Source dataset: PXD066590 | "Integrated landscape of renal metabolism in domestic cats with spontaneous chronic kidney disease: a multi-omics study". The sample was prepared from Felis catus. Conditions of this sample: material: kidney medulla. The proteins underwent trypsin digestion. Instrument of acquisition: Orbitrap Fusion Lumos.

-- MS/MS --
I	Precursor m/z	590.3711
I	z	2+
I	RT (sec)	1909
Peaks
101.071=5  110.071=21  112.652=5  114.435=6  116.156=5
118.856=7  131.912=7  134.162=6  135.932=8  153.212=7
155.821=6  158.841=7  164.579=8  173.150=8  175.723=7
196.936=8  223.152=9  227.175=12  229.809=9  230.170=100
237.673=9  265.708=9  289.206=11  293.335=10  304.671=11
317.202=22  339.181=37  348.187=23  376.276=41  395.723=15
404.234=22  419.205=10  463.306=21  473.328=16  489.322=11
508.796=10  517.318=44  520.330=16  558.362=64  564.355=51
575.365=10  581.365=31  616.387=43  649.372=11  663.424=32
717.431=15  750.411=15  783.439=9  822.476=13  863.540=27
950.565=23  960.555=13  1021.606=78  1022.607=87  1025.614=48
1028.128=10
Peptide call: [+229.1629]-SSLVTSK[+229.1629], secure
Monoisotopic mass: 1178.7276 Da
Explained intensity: 40%
Protein: Golgi phosphoprotein 3 (GOLPH3L, A0ABI7ZUS8)
Position in protein: 358-364
Observed mass: 1178.728 Da
Fragment assignments: 376.276 -> y1; 463.306 -> y2; 564.355 -> y3; 663.424 -> y4; 863.540 -> y6; 317.202 -> b1; 404.234 -> b2; 517.318 -> b3; 616.387 -> b4; 717.431 -> b5; 289.206 -> a1; 489.322 -> a3; 581.365 -> prec-H2O(2+); 230.170 -> tag ion